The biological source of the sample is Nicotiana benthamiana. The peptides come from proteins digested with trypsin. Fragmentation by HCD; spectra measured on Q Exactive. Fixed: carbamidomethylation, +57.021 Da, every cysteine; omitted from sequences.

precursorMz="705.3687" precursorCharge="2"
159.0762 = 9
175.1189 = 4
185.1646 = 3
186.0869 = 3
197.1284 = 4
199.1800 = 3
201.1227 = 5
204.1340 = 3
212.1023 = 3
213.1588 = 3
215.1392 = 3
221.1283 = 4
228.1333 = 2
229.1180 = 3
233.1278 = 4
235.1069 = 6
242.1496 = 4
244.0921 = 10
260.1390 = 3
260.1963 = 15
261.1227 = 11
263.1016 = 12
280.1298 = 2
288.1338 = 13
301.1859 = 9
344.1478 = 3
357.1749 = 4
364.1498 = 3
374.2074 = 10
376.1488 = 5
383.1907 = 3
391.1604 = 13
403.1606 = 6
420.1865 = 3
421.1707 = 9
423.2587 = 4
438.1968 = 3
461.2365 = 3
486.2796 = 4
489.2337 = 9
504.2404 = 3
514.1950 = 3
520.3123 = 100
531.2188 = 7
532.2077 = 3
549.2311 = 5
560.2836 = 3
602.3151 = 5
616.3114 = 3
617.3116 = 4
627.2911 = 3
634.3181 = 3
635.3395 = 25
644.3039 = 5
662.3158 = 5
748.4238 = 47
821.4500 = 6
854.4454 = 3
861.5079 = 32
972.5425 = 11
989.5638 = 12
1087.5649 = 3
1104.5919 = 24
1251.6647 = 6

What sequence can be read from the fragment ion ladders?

Since the precursor at m/z 705.3687 has charge 2+, its neutral mass is 1408.723 Da.

The y series goes from the C-terminus, and its starting value is water plus a proton (19.018):
y2 260.1963: +241.1785 = possibly K + L/I
y3 423.2587: +163.0624 = Y
y4 520.3123: +97.0536 = P
y5 635.3395: +115.0272 = D
y6 748.4238: +113.0843 = L/I
y7 861.5079: +113.0841 = L/I
y8 989.5638: +128.0559 = Q
y9 1104.5919: +115.0281 = D
y10 1251.6647: +147.0728 = F
Delta mass, final y ion to intact peptide (MH+): 158.07 = possibly A + S, or G + T

b series | from N-terminus | start H+ (1.007):
b2 159.0762: +158.0689 = possibly A + S, or G + T
b4 421.1707: +262.0945 = possibly D + F, or M + M
b5 549.2311: +128.0604 = Q
b6 662.3158: +113.0847 = L/I

Result: [gap 158.0689]FDQLLDPY[gap 241.1785], incomplete where a mass is shown. L stands for leucine or isoleucine, which have the same mass.

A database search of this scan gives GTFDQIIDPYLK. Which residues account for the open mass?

158.0689 Da is GT, whose residues add up to 158.069.
241.1785 Da is LK, whose residues add up to 241.179.
Peptide mass: 1408.724 Da (calculated).

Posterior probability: 99%
Ions assigned: b2 (159.0762) | internal ID-CO (201.1227) | internal ID (229.1180) | internal PY-CO (233.1278) | internal FD-CO (235.1069) | internal QI (242.1496) | internal DQ (244.0921) | y2 (260.1963) | internal PY (261.1227) | internal FD (263.1016) | b3-H2O (288.1338) | internal DQI (357.1749) | internal TFD (364.1498) | internal PYL (374.2074) | internal DPY (376.1488) | internal FDQ (391.1604) | b4-H2O (403.1606) | b4 (421.1707) | y3 (423.2587) | y8-H2O++ (486.2796) | internal IDPY (489.2337) | y4 (520.3123) | b5-H2O (531.2188) | b5-NH3 (532.2077) | b5 (549.2311) | a6 (634.3181) | y5 (635.3395) | b6-H2O (644.3039) | b6 (662.3158) | y6 (748.4238) | y7 (861.5079) | y8-NH3 (972.5425) | y8 (989.5638) | y9-NH3 (1087.5649) | y9 (1104.5919) | y10 (1251.6647)